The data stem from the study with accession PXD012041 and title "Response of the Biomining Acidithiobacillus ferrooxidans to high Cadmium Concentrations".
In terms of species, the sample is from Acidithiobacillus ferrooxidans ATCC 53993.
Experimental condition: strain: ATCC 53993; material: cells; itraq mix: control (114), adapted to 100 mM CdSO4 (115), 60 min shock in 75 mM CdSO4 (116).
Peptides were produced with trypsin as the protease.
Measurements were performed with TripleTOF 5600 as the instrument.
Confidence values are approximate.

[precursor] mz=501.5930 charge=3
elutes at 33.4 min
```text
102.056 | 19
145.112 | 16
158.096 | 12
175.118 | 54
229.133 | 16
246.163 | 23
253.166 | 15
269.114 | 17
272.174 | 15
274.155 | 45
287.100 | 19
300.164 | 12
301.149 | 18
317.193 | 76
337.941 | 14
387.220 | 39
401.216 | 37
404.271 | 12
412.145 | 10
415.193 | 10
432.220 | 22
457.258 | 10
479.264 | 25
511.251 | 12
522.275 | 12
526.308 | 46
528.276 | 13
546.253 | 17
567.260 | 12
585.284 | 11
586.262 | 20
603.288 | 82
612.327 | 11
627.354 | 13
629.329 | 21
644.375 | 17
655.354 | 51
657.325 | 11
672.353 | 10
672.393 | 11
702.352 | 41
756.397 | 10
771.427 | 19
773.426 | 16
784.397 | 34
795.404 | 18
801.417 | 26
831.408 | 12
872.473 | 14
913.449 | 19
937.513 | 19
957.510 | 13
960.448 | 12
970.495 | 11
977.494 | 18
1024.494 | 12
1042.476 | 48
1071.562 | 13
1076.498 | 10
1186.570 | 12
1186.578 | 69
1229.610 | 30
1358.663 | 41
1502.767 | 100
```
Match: (itraq4)-ELREEVGNDAAR
Estimated confidence: 99%
Alternative assignments: none close
Modifications: an iTRAQ 4-plex tag on the N-terminus
Elemental formula: C58[13C]3H103N20[15N]O23
Theoretical neutral mass: 1501.7607 Da
Protein match: Arginine--tRNA ligase (argS, B5EL87)
Location: 417-428
Organism: Acidithiobacillus ferrooxidans
Order not shown by the fragments: L2-R3
Fragment annotation: prec at 1502.767 | y6 at 603.288 | y3 at 317.193 | b9 at 1186.578 | y1 at 175.118 | b4-NH3 at 655.354 | b3-NH3 at 526.308 | b1 at 274.155 | y7 at 702.352 | b5^2+ at 401.216 | b5-NH3 at 784.397 | y11 at 1229.610 | b5 at 801.417 | b7^2+ at 479.264 | y4 at 432.220 | y6-NH3 at 586.262 | imm(E) at 102.056 | int GND at 287.100 | y5 at 546.253 | y2-NH3 at 229.133 | a5 at 773.426 | b3^2+ at 272.174 | int LREE at 528.276 | b7 at 957.510 | b8 at 1071.562 | y3-NH3 at 300.164 | y8 at 831.408 | y9 at 960.448 | y6-H2O at 585.284 | y4-NH3 at 415.193